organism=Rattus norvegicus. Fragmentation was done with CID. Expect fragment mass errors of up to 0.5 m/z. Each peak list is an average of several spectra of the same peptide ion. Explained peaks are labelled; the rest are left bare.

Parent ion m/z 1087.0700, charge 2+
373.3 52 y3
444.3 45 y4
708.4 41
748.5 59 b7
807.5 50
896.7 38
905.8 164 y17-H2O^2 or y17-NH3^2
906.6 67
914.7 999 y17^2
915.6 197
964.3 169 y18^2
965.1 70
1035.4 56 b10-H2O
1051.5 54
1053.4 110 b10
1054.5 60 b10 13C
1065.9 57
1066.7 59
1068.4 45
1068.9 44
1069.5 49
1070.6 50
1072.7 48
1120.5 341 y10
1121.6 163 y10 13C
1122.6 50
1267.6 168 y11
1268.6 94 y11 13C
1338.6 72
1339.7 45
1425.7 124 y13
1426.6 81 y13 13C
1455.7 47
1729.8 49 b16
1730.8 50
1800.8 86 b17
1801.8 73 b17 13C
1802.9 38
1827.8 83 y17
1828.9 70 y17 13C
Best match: VFVPTGFSAFPSELLHAPEK (almost certain, 99%)
Formula: C104H153N23O28; Cleavages seen: 7 of 19; Organism: Rattus norvegicus